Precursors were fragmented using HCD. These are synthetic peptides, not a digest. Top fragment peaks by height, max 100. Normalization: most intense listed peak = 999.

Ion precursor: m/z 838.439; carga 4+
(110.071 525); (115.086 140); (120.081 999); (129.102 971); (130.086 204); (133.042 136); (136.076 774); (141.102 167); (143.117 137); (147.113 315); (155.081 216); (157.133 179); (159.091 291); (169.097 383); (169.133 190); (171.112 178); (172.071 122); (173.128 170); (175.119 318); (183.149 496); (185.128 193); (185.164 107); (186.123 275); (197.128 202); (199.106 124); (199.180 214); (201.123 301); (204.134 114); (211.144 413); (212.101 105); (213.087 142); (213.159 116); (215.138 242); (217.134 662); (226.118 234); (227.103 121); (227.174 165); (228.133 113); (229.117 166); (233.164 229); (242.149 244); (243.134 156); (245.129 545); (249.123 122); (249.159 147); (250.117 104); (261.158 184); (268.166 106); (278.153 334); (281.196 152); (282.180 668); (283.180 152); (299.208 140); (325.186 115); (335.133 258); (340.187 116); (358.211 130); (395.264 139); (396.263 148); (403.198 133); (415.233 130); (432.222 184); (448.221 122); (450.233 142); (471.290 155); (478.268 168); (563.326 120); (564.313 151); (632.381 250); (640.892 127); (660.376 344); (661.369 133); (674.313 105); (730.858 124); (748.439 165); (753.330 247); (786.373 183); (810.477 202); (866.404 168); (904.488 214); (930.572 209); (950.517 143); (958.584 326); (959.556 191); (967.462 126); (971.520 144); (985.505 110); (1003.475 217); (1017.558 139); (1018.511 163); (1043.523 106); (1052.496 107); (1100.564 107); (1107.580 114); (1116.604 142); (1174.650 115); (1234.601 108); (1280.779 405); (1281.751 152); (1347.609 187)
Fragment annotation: 147.113 y1 | 278.153 y2 | 478.268 y4 | 753.330 y6 | 866.404 y7 | 1003.475 y8 | 1347.609 y11 | 674.313 y11 2+ | 730.858 y12 2+ | 186.123 b2 | 299.208 b3 | 396.263 b4 | 748.439 b8 | 958.584 b10 | 1174.650 b22 2+ | 129.102 y1-H2O | 130.086 y1-NH3 | 786.373 y13-NH3 2+ | 169.097 b2-NH3 | 281.196 b3-H2O | 282.180 b3-NH3 | 141.102 b3-H2O 2+ | 415.233 int(PFIG) | 448.221 int(IGNY) | 450.233 int(PPGPT) | 110.071 immonium H | 120.081 immonium F | 133.042 immonium C(cam) | 136.076 immonium Y
Possible sequences:
* GKLPPGPTPLPFIGNYLQLNTEHIC[+57.0215]DSIMK 0.90
Modified residues: carbamidomethylation on C25; Theoretical neutral mass: 3349.7203 Da; Intensity explained: 39%; Bond coverage: 13 of 29; Measured neutral mass: 3349.727 Da